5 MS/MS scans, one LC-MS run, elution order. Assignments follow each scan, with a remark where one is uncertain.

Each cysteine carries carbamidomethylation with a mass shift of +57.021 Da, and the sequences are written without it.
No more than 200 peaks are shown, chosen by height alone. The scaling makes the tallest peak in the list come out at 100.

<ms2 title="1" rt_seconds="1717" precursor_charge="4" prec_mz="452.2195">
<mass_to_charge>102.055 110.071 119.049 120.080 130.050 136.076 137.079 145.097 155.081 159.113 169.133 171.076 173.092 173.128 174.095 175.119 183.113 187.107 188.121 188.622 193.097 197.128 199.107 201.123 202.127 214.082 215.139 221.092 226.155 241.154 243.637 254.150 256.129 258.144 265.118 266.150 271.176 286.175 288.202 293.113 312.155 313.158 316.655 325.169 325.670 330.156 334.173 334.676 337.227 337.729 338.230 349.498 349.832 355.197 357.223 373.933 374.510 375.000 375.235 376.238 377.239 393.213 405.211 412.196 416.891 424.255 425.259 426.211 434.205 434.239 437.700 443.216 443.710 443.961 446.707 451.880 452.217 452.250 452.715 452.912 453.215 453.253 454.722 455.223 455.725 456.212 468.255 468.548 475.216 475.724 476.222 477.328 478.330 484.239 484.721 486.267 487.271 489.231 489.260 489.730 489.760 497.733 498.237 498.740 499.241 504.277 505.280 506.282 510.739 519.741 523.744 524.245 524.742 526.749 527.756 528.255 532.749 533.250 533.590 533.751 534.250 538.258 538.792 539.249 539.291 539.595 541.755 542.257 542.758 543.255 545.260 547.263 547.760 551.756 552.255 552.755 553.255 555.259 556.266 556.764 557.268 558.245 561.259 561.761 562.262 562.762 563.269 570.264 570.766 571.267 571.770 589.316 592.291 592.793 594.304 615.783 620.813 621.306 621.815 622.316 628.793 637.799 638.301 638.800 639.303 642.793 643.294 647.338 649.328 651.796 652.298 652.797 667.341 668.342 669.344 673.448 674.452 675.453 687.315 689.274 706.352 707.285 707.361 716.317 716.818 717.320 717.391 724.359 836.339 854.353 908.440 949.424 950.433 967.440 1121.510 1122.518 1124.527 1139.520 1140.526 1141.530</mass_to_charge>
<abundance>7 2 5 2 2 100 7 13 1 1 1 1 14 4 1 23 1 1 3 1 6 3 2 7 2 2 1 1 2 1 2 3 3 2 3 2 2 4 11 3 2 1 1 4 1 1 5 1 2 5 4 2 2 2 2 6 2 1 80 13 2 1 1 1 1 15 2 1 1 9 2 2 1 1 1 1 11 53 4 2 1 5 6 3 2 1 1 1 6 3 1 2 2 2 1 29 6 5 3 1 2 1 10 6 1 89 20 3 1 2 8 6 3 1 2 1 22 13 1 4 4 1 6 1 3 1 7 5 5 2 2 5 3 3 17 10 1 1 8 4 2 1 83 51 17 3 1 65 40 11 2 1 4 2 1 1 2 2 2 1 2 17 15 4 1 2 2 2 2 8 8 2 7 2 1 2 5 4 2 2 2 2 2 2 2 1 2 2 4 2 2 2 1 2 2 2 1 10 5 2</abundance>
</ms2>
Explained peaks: 175.119 = y1 | 288.202 = y2 | 375.235 = y3 | 188.121 = y3 2+ | 504.277 = y4 | 667.341 = y5 | 334.173 = y5 2+ | 724.359 = y6 | 687.315 = y13 2+ | 545.260 = y15 3+ | 173.092 = b2 | 286.175 = b3 | 707.361 = b6 | 426.211 = b8 2+ | 908.440 = b9 | 454.722 = b9 2+ | 498.237 = b10 2+ | 541.755 = b11 2+ | 1139.520 = b12 | 570.264 = b12 2+ | 651.796 = b13 2+ | 716.317 = b14 2+ | 271.176 = y2-NH3 | 357.223 = y3-H2O | 486.267 = y4-H2O | 243.637 = y4-H2O 2+ | 649.328 = y5-H2O | 325.169 = y5-H2O 2+ | 706.352 = y6-H2O | 497.733 = y10-H2O 2+ | 155.081 = b2-H2O | 489.231 = b10-H2O 2+ | 532.749 = b11-H2O 2+ | 1121.510 = b12-H2O | 561.259 = b12-H2O 2+ | 642.793 = b13-H2O 2+ | 145.097 = a2 | 452.217 = parent 4+ | 173.128 = internal-SL-CO | 183.113 = internal-SL-H2O | 193.097 = internal-GY-CO | 201.123 = internal-SL | 221.092 = internal-GY | 265.118 = internal-YE-CO | 293.113 = internal-YE | 102.055 = Imm-E | 110.071 = Imm-H | 120.080 = Imm-F | 136.076 = Imm-Y | 137.079 = Imm-Y 13C | 174.095 = b2 13C | 188.622 = y3 2+ 13C | 202.127 = internal-SL 13C | 325.670 = y5-H2O 2+ 13C | 334.676 = y5 2+ 13C | 376.238 = y3 13C | 377.239 = y3 13C2 | 455.223 = b9 2+ 13C | 455.725 = b9 2+ 13C2 | 487.271 = y4-H2O 13C | 489.730 = b10-H2O 2+ 13C | 498.740 = b10 2+ 13C | 499.241 = b10 2+ 13C2 | 505.280 = y4 13C | 506.282 = y4 13C2 | 533.250 = b11-H2O 2+ 13C | 533.751 = b11-H2O 2+ 13C2 | 534.250 = b11-H2O 2+ 13C3 | 542.257 = b11 2+ 13C | 542.758 = b11 2+ 13C2 | 543.255 = b11 2+ 13C3 | 561.761 = b12-H2O 2+ 13C | 562.262 = b12-H2O 2+ 13C2 | 562.762 = b12-H2O 2+ 13C3 | 570.766 = b12 2+ 13C | 571.267 = b12 2+ 13C2 | 571.770 = b12 2+ 13C3 | 643.294 = b13-H2O 2+ 13C | 652.298 = b13 2+ 13C | 652.797 = b13 2+ 13C2 | 668.342 = y5 13C | 669.344 = y5 13C2 | 716.818 = b14 2+ 13C | 717.320 = b14 2+ 13C2 | 1122.518 = b12-H2O 13C | 1140.526 = b12 13C | 1141.530 = b12 13C2
Top hit: TALFHHSGGSSGYESLR 0.99

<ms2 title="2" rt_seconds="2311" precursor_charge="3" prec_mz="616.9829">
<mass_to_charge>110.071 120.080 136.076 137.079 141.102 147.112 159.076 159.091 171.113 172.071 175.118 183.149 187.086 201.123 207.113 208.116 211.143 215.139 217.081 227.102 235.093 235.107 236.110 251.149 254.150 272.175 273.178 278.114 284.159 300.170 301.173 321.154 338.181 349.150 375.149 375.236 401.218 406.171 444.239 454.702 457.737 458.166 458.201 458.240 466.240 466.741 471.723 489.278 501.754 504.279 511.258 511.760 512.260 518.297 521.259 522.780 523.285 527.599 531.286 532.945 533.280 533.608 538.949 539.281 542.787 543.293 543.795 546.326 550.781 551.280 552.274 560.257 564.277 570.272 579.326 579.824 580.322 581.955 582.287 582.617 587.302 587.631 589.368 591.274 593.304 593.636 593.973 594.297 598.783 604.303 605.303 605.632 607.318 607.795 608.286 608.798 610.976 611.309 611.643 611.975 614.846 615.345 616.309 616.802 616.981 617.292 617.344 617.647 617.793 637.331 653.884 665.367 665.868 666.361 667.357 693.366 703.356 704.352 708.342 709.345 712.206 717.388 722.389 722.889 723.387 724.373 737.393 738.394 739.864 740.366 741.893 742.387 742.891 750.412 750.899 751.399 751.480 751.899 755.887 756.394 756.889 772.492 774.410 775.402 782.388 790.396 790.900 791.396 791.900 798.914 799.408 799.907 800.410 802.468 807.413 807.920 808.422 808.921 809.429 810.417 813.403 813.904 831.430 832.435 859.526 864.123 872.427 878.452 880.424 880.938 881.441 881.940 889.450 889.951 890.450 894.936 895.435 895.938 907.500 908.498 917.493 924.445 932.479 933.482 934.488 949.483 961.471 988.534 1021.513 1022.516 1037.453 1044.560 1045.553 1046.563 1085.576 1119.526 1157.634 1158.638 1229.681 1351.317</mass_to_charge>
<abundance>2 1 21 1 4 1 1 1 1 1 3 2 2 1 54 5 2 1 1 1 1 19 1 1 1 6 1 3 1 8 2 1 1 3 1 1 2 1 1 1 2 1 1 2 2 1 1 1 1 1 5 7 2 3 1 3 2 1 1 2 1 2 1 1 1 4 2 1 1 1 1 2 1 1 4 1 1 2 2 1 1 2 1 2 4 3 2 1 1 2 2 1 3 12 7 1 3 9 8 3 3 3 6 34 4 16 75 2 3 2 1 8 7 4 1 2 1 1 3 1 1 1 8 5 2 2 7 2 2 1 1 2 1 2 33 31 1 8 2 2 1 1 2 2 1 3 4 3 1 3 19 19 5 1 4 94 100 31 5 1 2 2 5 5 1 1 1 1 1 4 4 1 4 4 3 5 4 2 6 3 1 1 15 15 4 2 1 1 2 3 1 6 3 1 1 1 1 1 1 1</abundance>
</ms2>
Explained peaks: 175.118 = y1 | 338.181 = y2 | 466.240 = y3 | 579.326 = y4 | 666.361 = y5 | 737.393 = y6 | 907.500 = y8 | 1044.560 = y9 | 522.780 = y9 2+ | 1157.634 = y10 | 614.846 = y11 2+ | 665.367 = y12 2+ | 722.389 = y13 2+ | 750.899 = y14 2+ | 807.920 = y15 2+ | 538.949 = y15 3+ | 889.450 = y16 2+ | 593.304 = y16 3+ | 235.107 = b2 | 349.150 = b3 | 406.171 = b4 | 471.723 = b9 2+ | 521.259 = b10 2+ | 741.893 = y14-H2O 2+ | 742.387 = y14-NH3 2+ | 798.914 = y15-H2O 2+ | 799.408 = y15-NH3 2+ | 880.938 = y16-NH3 2+ | 207.113 = a2 | 321.154 = a3 | 610.976 = parent-H2O 3+ | 611.309 = parent-NH3 3+ | 616.981 = parent 3+ | 159.076 = internal-AS | 171.113 = internal-VA | 172.071 = internal-NG | 201.123 = internal-SL | 251.149 = internal-LH | 278.114 = internal-YN | 110.071 = Imm-H | 136.076 = Imm-Y | 137.079 = Imm-Y 13C | 208.116 = a2 13C | 236.110 = b2 13C | 523.285 = y9 2+ 13C | 539.281 = y15 3+ 13C | 593.636 = y16 3+ 13C | 593.973 = y16 3+ 13C2 | 611.643 = parent-NH3 3+ 13C | 611.975 = parent-NH3 3+ 13C2 | 615.345 = y11 2+ 13C | 665.868 = y12 2+ 13C | 722.889 = y13 2+ 13C | 723.387 = y13 2+ 13C2 | 738.394 = y6 13C | 742.891 = y14-NH3 2+ 13C | 751.399 = y14 2+ 13C | 751.899 = y14 2+ 13C2 | 799.907 = y15-NH3 2+ 13C | 800.410 = y15-NH3 2+ 13C2 | 808.422 = y15 2+ 13C | 808.921 = y15 2+ 13C2 | 809.429 = y15 2+ 13C3 | 881.441 = y16-NH3 2+ 13C | 881.940 = y16-NH3 2+ 13C2 | 889.951 = y16 2+ 13C | 890.450 = y16 2+ 13C2 | 908.498 = y8 13C | 1158.638 = y10 13C
Top hit: AYNGNTALHVAASLQYR 0.99

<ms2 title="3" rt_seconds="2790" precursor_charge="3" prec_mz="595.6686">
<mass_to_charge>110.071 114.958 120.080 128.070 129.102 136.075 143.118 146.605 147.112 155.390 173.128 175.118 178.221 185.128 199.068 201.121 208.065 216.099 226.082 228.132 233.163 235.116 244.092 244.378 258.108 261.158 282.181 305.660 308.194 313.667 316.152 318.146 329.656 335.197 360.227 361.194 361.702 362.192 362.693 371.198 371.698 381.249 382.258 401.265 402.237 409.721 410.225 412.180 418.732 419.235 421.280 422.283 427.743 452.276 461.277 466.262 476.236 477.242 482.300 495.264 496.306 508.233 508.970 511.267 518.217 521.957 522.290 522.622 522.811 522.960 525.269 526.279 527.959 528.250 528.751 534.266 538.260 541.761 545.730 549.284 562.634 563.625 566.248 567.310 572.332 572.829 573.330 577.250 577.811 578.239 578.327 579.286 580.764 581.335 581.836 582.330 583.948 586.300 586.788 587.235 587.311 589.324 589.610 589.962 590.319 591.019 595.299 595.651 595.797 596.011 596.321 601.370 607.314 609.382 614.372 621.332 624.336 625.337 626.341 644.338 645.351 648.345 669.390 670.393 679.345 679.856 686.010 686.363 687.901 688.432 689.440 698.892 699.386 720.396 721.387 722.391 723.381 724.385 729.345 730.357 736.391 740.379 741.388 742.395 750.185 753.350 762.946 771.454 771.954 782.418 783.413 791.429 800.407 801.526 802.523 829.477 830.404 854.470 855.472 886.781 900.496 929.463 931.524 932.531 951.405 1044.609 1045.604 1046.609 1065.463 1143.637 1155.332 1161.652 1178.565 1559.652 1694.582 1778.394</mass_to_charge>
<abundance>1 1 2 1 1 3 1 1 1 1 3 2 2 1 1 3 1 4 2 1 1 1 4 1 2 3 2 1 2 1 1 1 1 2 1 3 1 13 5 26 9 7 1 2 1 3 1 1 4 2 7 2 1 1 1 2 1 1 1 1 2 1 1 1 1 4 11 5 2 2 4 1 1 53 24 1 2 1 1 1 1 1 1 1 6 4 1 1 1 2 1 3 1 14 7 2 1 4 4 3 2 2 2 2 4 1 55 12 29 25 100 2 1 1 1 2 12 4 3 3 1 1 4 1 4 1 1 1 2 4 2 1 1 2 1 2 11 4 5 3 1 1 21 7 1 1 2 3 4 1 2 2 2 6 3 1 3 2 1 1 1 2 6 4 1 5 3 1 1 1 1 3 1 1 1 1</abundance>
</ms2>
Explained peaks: 175.118 = y1 | 644.338 = y6 | 741.388 = y7 | 371.198 = y7 2+ | 854.470 = y8 | 427.743 = y8 2+ | 1161.652 = y11 | 581.335 = y11 2+ | 771.454 = y15 2+ | 244.092 = b2 | 412.180 = b4 | 525.269 = b5 | 624.336 = b6 | 721.387 = b7 | 931.524 = b9 | 1044.609 = b10 | 313.667 = y6-H2O 2+ | 723.381 = y7-H2O | 362.192 = y7-H2O 2+ | 418.732 = y8-H2O 2+ | 1143.637 = y11-H2O | 572.332 = y11-H2O 2+ | 762.946 = y15-NH3 2+ | 226.082 = b2-H2O | 508.233 = b5-NH3 | 607.314 = b6-NH3 | 216.099 = a2 | 282.181 = internal-PAL | 308.194 = internal-PPI | 381.249 = internal-PALV | 421.280 = internal-PPIL | 362.693 = y7-H2O 2+ 13C | 371.698 = y7 2+ 13C | 419.235 = y8-H2O 2+ 13C | 422.283 = internal-PPIL 13C | 572.829 = y11-H2O 2+ 13C | 573.330 = y11-H2O 2+ 13C2 | 581.836 = y11 2+ 13C | 625.337 = b6 13C | 724.385 = y7-H2O 13C | 742.395 = y7 13C | 771.954 = y15 2+ 13C | 855.472 = y8 13C | 932.531 = b9 13C | 1045.604 = b10 13C | 1046.609 = b10 13C2
Top hit: NEPALVPPILPPTAAER 0.90

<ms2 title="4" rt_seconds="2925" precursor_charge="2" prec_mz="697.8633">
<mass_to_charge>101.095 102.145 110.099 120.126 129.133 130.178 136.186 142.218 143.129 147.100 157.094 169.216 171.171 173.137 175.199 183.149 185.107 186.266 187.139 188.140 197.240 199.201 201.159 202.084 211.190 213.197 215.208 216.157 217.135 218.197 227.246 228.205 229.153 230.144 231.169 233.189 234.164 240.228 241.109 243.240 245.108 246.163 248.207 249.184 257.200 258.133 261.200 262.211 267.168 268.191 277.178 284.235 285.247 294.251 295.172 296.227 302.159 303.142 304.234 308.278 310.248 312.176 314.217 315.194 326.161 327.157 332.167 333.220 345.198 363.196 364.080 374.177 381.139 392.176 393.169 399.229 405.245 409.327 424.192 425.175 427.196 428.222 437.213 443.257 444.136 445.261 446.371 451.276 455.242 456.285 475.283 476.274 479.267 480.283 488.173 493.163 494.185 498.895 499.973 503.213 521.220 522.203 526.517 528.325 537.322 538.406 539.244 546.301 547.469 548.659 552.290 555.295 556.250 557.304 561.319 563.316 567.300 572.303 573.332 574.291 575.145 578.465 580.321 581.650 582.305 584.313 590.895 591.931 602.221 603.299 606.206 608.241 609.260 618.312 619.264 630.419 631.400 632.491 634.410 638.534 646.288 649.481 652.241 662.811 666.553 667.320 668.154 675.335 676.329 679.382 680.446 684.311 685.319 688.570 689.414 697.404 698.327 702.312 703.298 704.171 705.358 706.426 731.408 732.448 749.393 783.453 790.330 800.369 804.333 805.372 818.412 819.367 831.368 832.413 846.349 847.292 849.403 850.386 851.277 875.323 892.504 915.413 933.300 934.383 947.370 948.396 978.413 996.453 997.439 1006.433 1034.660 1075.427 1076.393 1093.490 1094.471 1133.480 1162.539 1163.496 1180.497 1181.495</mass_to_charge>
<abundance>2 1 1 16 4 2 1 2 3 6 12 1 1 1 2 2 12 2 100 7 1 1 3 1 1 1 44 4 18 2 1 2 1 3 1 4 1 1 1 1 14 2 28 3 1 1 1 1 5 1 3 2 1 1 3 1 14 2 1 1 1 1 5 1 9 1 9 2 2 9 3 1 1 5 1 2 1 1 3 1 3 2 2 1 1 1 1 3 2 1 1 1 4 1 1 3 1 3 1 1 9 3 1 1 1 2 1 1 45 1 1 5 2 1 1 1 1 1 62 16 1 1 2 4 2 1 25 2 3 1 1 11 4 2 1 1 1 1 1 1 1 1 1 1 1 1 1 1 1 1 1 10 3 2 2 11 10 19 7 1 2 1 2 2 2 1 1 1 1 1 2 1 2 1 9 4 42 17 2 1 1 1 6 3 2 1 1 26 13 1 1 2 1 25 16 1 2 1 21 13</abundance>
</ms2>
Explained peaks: 476.274 = y4 | 573.332 = y5 | 399.229 = b4 | 546.301 = b5 | 832.413 = y7-NH3
Top hit: TISPFFEPIDTK 0.60; alternatively other 0.40

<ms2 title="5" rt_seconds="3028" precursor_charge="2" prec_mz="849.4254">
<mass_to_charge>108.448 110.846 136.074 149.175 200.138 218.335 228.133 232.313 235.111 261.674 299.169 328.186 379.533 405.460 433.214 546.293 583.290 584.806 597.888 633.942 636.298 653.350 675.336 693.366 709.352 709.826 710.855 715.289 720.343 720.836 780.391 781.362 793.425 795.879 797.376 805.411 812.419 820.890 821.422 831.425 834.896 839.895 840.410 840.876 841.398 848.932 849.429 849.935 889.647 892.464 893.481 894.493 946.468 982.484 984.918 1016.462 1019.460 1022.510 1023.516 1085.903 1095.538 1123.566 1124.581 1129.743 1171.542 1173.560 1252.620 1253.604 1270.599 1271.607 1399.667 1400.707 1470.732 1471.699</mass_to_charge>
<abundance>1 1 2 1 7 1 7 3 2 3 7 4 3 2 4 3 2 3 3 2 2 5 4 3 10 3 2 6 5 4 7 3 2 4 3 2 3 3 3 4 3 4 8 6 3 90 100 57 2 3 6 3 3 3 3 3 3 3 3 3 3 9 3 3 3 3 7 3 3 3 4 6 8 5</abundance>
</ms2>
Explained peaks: 433.214 = y4 | 546.293 = y5 | 709.352 = y6 | 780.391 = y7 | 893.481 = y8 | 1022.510 = y9 | 1123.566 = y10 | 1252.620 = y11 | 1399.667 = y12 | 1470.732 = y13 | 228.133 = b2 | 299.169 = b3 | 200.138 = a2 | 840.410 = parent-H2O 2+ | 136.074 = Imm-Y | 1023.516 = y9 13C
Top hit: NIAFETELAYLSGNR 0.99

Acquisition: Fragmentation | HCD. The sample consists of synthetic peptides.